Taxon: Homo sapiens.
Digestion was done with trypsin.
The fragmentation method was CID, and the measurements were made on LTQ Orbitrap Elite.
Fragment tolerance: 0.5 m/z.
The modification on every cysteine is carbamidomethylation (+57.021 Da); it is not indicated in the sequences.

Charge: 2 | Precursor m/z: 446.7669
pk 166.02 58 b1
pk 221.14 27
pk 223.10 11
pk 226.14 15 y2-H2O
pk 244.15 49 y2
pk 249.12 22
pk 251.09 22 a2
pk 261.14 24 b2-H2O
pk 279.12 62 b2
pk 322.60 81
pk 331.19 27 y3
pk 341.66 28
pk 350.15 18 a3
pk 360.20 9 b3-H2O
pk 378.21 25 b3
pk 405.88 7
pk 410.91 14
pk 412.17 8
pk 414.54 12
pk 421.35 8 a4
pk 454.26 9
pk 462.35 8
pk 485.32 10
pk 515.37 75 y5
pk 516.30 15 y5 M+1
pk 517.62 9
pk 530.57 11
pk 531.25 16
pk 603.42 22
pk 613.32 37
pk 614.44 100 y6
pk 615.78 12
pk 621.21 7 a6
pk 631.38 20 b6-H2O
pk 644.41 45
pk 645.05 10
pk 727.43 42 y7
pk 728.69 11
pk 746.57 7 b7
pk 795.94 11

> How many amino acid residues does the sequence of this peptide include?
A total of 8 residues.

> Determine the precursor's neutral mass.
In daltons, 891.519, from (m/z − 1.00728) × 2.

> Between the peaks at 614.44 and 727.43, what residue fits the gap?
A residue mass of 113.08, that of leucine or isoleucine (L/I), matches the observed gap of 112.99.

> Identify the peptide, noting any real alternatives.
#1 [+27.9949]-HLVALSPK (confidence 85%)

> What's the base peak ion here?
The identity of the m/z 614.44 peak is y6: the last 6 residues (VALSPK), charge 1+.

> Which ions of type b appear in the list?
b1, b2, b3 and b7.

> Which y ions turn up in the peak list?
y2, y3, y5, y6 and y7.

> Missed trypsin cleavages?
No.